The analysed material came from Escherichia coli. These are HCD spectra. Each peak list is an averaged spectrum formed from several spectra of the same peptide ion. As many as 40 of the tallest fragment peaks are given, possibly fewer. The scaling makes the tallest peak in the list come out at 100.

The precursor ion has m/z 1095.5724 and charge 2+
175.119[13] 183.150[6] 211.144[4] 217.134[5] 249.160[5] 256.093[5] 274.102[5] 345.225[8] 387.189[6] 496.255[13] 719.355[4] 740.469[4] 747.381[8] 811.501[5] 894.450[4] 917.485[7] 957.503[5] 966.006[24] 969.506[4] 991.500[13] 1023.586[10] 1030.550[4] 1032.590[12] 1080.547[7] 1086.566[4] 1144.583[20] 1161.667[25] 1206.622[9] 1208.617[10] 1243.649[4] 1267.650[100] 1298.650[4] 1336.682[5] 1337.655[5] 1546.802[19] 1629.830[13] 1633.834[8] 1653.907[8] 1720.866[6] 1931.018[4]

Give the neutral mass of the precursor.
It comes to 2189.130 Da, via (m/z − 1.00728) × 2.

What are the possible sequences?
MKPLSSPLQQYWQTVVER
P(correct): 99%
Runners-up: none in contention

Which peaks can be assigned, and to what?
y_1 175.119; y_7 917.485; y_16²⁺ 966.006; y_8 1080.547; prec-H2O²⁺ 1086.566; y_9 1208.617; y_12 1546.802; y_13 1633.834; y_14 1720.866; y_16 1931.018

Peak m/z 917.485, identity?
Ion: y_7. m/z: 917.485. Corresponds to the last 7 residues (WQTVVER), charge 1+.

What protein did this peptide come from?
Bifunctional glutamine synthetase adenylyltransferase/adenylyl-removing enzyme (glnE, P30870), residues 1 to 18.

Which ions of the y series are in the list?
y1, y7, y8, y9, y12, y13, y14 and y16.